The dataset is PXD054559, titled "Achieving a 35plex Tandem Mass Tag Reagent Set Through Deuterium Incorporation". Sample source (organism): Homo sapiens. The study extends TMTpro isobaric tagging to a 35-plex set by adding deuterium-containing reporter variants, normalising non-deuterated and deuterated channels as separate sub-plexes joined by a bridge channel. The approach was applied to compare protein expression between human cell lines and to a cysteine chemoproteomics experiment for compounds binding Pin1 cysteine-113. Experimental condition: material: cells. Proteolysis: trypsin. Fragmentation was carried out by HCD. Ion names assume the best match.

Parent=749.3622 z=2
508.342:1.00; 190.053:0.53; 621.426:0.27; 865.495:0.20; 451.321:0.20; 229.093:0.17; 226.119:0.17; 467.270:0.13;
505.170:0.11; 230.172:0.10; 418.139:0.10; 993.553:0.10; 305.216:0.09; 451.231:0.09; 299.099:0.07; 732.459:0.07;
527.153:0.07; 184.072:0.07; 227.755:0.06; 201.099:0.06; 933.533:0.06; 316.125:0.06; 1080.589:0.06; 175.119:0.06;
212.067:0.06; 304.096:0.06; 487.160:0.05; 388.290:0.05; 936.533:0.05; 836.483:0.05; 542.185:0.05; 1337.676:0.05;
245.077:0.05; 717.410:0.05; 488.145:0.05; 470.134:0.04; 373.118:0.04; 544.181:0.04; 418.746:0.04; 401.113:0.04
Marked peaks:
451.321,y1
508.342,y2
621.426,y3
865.495,y5
936.533,y6
993.553,y7
1080.589,y8
190.053,b1
304.096,b2
418.139,b3
505.170,b4
732.459,y4-H2O
401.113,b3-NH3
487.160,b4-H2O
488.145,b4-NH3
544.181,b5-H2O
201.099,int(NN-CO)
229.093,int(NN)
245.077,int(DE)
316.125,int(NNS)
305.216,tag ion
What it could be:
1. (+42.01)-M(+15.99)NNSGADEIGK(+304.21) (high)
Mods: acetylation on the N-terminus, oxidation on M1 and a TMTpro tag on K11
Calculated mass: 1496.7102 Da
Precursor mass error: -0.2 ppm
Bond coverage: 9 of 10
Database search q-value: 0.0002
Protein match: DAZ-associated protein 1 (DAZAP1, Q96EP5)
Location: 1-11
Organism: Homo sapiens